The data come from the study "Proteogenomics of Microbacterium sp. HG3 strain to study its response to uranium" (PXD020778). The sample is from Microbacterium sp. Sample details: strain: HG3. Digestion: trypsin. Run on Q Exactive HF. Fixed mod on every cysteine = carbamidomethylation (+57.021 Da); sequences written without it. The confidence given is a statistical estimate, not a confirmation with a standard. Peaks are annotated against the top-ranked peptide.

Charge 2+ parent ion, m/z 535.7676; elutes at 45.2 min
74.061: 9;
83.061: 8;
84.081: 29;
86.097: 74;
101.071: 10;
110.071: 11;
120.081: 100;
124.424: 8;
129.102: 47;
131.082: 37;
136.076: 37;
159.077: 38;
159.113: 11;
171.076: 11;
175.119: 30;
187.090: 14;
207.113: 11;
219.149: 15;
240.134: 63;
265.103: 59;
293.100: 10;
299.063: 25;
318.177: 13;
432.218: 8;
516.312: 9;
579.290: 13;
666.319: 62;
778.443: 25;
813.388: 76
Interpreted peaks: 318.18: y3; 432.22: y4; 579.29: y5; 666.32: y6; 813.39: y7; 159.08: b2; 129.10: y1-18; 240.13: b3-18; 131.08: a2; 84.08: Imm-K-17; 120.08: Imm-F
ID: ASVFSFNGNK
Assignment confidence: confident
Chemical formula: C48H71N13O15; Precursor mass error: +1.3 ppm; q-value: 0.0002; Measured neutral mass: 1069.521 Da